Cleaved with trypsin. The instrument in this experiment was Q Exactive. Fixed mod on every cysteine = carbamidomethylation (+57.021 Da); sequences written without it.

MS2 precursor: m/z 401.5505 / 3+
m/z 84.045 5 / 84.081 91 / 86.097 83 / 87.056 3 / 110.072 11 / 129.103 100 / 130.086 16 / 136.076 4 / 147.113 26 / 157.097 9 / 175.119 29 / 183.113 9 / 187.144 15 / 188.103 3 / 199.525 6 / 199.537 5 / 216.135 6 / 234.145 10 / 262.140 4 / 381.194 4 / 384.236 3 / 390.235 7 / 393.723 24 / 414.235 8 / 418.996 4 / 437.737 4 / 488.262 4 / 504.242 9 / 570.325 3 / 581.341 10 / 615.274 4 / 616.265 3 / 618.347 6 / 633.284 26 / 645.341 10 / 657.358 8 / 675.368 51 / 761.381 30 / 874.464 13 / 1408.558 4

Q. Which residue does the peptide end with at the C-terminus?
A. K, lysine.

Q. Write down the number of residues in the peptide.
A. 10 residues long.

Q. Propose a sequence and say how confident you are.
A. LNTLKENQDK - almost certain, 99%

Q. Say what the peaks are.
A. imm. E-H2O 84.05 | imm. K-NH3 84.08 | imm. L/I 86.10 | imm. N 87.06 | y1-H2O 129.10 | y1-NH3 130.09 | y1 147.11 | y2 262.14 | y6^2 381.19 | y7^2 437.74 | y8^2 488.26 | y4 504.24 | y5-H2O 615.27 | y5 633.28 | y6 761.38 | y7 874.46